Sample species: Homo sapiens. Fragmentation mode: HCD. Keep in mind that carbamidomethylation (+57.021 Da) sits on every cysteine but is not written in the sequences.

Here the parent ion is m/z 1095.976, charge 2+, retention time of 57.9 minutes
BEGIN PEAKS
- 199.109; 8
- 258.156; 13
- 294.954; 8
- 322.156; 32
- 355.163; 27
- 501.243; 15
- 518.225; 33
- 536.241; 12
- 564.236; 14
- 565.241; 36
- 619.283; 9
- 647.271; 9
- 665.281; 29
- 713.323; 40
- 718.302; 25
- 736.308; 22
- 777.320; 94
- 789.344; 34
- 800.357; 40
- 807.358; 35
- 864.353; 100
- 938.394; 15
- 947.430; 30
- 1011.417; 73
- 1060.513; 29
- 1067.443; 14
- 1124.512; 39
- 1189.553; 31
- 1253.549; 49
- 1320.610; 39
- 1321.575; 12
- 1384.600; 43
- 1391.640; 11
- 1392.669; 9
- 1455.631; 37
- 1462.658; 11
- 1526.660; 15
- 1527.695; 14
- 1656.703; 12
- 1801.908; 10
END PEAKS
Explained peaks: 199.109 b(2), 258.156 y(2)-CH4SO, 322.156 y(2), 355.163 b(4)-H2O, 501.243 y(4)-CH4SO, 518.225 b(5)-H2O, 536.241 b(5), 564.236 PSSYE internal, 565.241 y(4), 647.271 b(6)-H2O, 665.281 b(6), 713.323 y(6)-CH4SO, 718.302 b(7)-H2O, 736.308 b(7), 777.320 y(6), 789.344 b(8)-H2O, 800.357 y(7)-CH4SO, 807.358 b(8), 864.353 y(7), 938.394 b(9), 947.430 y(8)-CH4SO, 1011.417 y(8), 1060.513 y(9)-CH4SO, 1067.443 b(10), 1124.512 y(9), 1189.553 y(10)-CH4SO, 1253.549 y(10), 1384.600 y(11), 1391.640 y(12)-CH4SO, 1455.631 y(12), 1526.660 y(13)
Peptide: TPSSYEAAMELFSPDQDM[Oxidation]R
Conf.: firm, 99%
Modified residues: oxidation on M18
Intensity explained: 89%
Bonds covered: 12 of 18
Protein: Uteroglobin (SCGB1A1, P11684)
Protein's organism: Homo sapiens
Observed mass: 2189.937 Da
Stretches of unproven order: T1-P2, S3-Y5, P14-D15, Q16-D17, M18-R19